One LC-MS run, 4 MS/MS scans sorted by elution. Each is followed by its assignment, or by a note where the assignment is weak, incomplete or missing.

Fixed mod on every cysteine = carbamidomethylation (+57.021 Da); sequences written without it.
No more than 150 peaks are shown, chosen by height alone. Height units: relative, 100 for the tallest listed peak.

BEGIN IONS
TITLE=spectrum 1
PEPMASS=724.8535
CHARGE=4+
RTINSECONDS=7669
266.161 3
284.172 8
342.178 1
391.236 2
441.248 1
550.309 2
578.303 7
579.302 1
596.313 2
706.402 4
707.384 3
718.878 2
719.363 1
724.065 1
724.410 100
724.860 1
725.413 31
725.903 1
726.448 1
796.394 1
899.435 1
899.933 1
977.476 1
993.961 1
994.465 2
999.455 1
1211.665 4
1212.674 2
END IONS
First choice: FRSEYSATGVETDRASTAGINYQPFK at M+1 (tentative)
Peak assignments: y3 391.236; y6 796.394; y16++ 899.435; y16++ M+1 899.933; y18++ 977.476; b19++ 993.961; b19++ M+1 994.465; b9 999.455

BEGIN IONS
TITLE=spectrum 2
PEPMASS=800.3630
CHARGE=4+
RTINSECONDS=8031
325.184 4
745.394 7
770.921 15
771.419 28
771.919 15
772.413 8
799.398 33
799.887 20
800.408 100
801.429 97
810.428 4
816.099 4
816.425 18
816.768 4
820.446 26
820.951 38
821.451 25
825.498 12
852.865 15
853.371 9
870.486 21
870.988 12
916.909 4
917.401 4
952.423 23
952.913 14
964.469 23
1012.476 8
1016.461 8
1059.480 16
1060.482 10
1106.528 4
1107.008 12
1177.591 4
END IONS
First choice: AYRGMGSLGAMAQAQGSSDRYFQDSSAGAEK at M+1 (tentative)
Peak assignments: y16++ 852.865; y16++ M+1 853.371; y17++ 916.909; y18++ 952.423; b10 964.469; y19++ 1016.461

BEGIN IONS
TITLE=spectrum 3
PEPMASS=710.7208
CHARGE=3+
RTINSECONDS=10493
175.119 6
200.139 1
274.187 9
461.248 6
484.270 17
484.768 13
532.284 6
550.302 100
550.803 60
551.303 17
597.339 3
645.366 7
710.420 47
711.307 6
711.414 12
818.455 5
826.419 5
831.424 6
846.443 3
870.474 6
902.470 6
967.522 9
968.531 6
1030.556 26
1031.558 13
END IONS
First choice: KGDLLFQIDPRPFQAEVR at M+1 (tentative)
Peak assignments: y1 175.119; y2 274.187; y9++ 550.302; y9++ M+1 550.803; y9++ M+2 551.303; y7 846.443; b9 1030.556; b9 M+1 1031.558

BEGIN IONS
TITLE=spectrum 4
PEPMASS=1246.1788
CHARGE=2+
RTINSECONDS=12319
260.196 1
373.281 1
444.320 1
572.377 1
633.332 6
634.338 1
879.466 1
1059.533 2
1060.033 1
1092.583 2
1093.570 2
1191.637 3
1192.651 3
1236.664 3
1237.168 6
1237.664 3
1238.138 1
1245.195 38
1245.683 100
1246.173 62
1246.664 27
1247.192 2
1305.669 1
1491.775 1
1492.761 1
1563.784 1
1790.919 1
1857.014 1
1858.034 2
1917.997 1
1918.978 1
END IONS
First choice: RVVYDFVNVVN[Deamidated]GEANLQQALIK at M+1 (tentative) / RVVYDFVNVVNGEANLQQALIK at M+2 (speculative) / RVVYDFVNVVNGEAN[Deamidated]LQQALIK at M+1 (speculative)
The extra dalton could be deamidation or an isotope peak.
Peak assignments (first sequence): y2 260.196; y3 373.281; y4 444.320; y5 572.377; b5 633.332; b5 M+1 634.338; b7 879.466; b19++ 1059.533; b19++ M+1 1060.033; b9 1092.583; b10 1191.637; prec-H2O++ 1236.664; prec-NH3++ 1237.168; prec-NH3++ M+1 1237.664; b14 1563.784; b16 1790.919; y17 1858.034; b17 1918.978

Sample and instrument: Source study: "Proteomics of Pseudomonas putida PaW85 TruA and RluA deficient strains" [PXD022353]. Sample source (organism): Pseudomonas putida KT2440. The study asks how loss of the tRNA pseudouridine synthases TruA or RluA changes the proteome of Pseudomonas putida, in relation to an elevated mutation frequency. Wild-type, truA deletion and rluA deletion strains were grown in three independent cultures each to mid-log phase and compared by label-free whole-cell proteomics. Sample details: strain: PaW85 (KT2440 isogenic); material: whole cells; genotype: wild type; medium: M9 glucose + casamino acids; time: mid-log phase. Digestion: trypsin. The measurements were made on LTQ Orbitrap XL.